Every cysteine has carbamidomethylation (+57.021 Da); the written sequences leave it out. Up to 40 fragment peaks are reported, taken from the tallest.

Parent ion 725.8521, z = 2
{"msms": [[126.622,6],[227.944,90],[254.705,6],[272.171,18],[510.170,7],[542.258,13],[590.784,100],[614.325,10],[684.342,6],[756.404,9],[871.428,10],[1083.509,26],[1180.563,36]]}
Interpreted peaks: 272.171: y2 +PR, 614.325: y6, 756.404: y8 +AA, 871.428: y9 +D, 1083.509: y11 +PD, 542.258: y11^2, 1180.563: y12 +P, 590.784: y12^2
Call: AAQPPDDAAAAAEPR (good, 90%)
Molecular formula: C60H95N19O23
Error: +3.3 ppm
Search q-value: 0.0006
Protein match: Breakpoint cluster region protein (Bcr, A0AAX6P4K7)
Protein positions: 80-94
Protein's organism: Heterocephalus glaber
Order taken from the database: A1-Q3, P5-D6, A10-E13, P14-R15

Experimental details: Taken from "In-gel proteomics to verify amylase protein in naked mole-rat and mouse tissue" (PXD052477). Organisms in this study: Mus musculus and Heterocephalus glaber. Sample details: extract: in-gel tryptic digest. Enzyme: trypsin. Acquisition: HCD on Orbitrap Exploris 480.